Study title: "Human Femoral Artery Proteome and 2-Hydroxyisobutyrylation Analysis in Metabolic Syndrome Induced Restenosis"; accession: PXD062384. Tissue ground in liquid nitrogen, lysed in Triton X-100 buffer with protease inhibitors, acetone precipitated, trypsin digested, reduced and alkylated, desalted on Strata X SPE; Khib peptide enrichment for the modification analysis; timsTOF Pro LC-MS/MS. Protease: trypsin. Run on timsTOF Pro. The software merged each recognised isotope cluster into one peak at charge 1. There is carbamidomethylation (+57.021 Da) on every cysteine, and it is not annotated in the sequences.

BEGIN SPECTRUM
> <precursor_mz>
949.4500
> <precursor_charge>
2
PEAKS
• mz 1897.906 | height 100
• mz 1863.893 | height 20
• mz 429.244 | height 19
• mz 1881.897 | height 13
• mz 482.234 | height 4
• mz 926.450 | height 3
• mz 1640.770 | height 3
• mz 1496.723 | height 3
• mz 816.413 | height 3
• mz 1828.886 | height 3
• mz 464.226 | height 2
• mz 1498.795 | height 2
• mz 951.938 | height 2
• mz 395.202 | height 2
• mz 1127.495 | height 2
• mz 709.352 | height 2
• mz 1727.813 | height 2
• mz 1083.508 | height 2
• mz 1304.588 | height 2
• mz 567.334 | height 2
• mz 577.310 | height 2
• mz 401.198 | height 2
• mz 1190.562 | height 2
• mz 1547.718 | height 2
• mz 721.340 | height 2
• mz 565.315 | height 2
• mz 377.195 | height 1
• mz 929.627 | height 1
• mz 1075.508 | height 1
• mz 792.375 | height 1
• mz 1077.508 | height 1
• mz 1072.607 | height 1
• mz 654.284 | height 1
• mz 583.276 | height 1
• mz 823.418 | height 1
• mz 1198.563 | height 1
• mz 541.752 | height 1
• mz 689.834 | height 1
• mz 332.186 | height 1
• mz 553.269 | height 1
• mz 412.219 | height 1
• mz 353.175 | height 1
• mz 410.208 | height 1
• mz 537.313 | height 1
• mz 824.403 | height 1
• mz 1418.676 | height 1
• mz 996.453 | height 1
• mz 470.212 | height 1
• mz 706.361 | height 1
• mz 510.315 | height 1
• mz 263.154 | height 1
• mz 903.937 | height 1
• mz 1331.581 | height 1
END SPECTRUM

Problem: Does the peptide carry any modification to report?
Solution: No, there is none to report.

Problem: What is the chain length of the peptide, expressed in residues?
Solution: It has 17 residues.

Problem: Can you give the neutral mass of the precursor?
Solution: Computed: 1896.885 Da. Method: (m/z − 1.00728) × 2.

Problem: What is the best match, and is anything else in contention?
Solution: AVSHSLNNCVNCLPGQK
Confidence: 0.99
Runners-up: nothing close

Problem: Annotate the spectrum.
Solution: 429.244 is y(4) | 816.413 is y(7) | 1075.508 is y(9) | 1640.770 is y(14) | 1727.813 is y(15) | 395.202 is b(4) | 482.234 is b(5) | 709.352 is b(7) | 823.418 is b(8) | 541.752 is b(10)^2 | 412.219 is y(4)-17 | 377.195 is b(4)-18 | 464.226 is b(5)-18 | 577.310 is b(6)-18 | 1897.906 is precursor

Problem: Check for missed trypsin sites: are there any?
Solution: None.

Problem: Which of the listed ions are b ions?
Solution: b4, b5, b7, b8 and b10.

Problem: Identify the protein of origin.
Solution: Talin-2 (TLN2, Q9Y4G6), residues 1193 to 1209.

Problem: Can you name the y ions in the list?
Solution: y4, y7, y9, y14 and y15.